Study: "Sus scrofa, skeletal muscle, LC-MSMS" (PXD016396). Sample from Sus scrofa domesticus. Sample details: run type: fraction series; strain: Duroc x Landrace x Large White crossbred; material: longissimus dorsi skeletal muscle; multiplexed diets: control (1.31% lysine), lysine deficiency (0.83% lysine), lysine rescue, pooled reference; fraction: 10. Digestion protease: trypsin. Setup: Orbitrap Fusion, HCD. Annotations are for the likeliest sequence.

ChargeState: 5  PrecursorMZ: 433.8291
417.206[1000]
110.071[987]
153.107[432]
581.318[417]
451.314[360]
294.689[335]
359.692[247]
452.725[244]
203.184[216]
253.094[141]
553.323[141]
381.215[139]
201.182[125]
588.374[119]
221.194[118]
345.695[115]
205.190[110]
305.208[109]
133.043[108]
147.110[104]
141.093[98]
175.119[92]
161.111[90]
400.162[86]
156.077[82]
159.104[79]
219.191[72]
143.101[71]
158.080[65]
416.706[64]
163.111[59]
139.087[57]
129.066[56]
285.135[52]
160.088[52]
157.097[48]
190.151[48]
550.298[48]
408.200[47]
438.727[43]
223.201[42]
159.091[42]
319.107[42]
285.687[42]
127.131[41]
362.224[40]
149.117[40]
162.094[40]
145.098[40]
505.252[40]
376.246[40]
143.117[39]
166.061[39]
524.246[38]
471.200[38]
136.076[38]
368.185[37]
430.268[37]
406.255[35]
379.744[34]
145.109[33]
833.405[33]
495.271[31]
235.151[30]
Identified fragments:
* 451.314 = y1
* 588.374 = y2
* 294.689 = y2^2
* 379.744 = y4^2
* 430.268 = y5^2
* 581.318 = b2
* 359.692 = b3^2
* 833.405 = b4
* 417.206 = b4^2
* 452.725 = b5^2
* 408.200 = b4-H2O^2
* 406.255 = a1
* 553.323 = a2
* 253.094 = internal HD
* 285.135 = internal FH
* 319.107 = internal C[+57.0215]TG
* 400.162 = internal FHD
* 110.071 = imm H
* 133.043 = imm C(cam)
Match: [+304.2054]-EFHDAIEC[+57.0215]TGIHK[+304.2054]
Assignment confidence: 99%
Modifications: an iTRAQ 8-plex tag on the N-terminus, carbamidomethylation on C8 and an iTRAQ 8-plex tag on K13
Formula: C81[13C]14H149N25[15N]2O28S
Precursor error: -4.9 ppm
Order taken from the database: E1-F2, I6-C8, G10-I11